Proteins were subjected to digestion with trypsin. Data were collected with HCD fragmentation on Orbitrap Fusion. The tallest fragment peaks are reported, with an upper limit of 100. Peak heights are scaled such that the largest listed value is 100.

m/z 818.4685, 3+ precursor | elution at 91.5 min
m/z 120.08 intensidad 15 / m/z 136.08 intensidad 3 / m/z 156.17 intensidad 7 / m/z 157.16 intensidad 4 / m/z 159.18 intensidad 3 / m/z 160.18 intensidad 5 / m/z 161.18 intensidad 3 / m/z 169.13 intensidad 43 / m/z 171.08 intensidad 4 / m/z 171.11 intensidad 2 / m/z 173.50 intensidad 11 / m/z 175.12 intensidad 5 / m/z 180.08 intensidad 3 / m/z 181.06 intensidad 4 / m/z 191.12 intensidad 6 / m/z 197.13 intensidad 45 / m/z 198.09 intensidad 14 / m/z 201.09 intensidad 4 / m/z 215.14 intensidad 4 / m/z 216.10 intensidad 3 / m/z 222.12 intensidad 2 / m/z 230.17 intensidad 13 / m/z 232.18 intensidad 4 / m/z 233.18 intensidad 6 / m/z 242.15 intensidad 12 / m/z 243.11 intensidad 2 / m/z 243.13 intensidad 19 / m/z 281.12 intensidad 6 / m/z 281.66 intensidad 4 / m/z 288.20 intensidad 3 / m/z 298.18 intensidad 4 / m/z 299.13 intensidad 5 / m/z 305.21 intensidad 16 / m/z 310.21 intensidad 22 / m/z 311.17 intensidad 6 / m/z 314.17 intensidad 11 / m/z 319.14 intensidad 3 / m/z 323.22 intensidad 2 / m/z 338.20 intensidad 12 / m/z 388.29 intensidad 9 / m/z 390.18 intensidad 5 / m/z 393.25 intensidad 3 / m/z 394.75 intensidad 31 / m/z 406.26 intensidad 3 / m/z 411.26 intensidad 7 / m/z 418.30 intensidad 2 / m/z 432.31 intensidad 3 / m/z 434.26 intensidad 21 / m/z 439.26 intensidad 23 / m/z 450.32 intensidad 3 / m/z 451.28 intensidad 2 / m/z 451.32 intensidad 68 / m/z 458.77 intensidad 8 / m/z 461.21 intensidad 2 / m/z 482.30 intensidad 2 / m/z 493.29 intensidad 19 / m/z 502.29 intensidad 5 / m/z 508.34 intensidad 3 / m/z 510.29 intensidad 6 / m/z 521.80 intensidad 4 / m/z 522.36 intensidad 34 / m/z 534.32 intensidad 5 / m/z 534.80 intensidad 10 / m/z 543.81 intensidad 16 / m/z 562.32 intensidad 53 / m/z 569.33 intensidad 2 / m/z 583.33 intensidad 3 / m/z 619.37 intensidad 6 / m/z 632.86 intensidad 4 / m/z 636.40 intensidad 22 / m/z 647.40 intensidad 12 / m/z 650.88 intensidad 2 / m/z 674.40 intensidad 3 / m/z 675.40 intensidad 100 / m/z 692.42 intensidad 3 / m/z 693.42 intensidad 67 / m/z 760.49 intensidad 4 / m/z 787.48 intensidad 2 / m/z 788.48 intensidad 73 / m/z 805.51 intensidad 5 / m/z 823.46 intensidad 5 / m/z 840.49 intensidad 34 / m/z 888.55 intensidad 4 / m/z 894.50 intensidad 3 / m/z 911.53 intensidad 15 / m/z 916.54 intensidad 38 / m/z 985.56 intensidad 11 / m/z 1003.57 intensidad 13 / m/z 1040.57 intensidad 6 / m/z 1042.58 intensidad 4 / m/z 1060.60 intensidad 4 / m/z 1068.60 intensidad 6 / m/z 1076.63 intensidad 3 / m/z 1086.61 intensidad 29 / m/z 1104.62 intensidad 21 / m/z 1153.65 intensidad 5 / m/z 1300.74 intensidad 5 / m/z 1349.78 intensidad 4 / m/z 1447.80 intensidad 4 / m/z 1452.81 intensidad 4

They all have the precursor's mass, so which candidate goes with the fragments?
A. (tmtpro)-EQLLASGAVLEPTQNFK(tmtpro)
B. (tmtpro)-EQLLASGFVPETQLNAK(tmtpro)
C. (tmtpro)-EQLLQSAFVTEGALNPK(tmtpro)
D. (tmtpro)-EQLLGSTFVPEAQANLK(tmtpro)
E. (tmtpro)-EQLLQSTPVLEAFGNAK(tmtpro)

E; (tmtpro)-EQLLQSTPVLEAFGNAK(tmtpro). The matched b and y ions number 7 for A, 8 for B, 7 for C, 5 for D and 17 for E.

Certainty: 99%
Fragment annotation:
mz,ion
675.40,b3
788.48,b4
451.32,y1
693.42,y4
562.32,b2
197.13,int. PV
169.13,int. PV-CO
916.54,b5
840.49,y5
522.36,y2
1086.61,b7-H2O
439.26,int. PVLE
310.21,int. PVL
636.40,y3
1104.62,b7
434.26,b1
243.13,int. LE
305.21,whole tag
911.53,y6
120.08,imm(F)
198.09,int. QS-H2O
1003.57,b6
647.40,a3
242.15,int. QL
314.17,int. LEA
985.56,b6-H2O
411.26,int. TPVL
510.29,int. PVLEA
1040.57,y7
619.37,y3-NH3
823.46,y5-NH3
390.18,int. AFGN
534.32,a2
1153.65,y8
1300.74,b9
1349.78,y10
215.14,int. LE-CO
760.49,a4
298.18,int. TPV
888.55,a5
201.09,int. EA
894.50,y6-NH3
1076.63,a7
319.14,int. FGN
216.10,int. QS
406.26,a1
243.11,int. GNA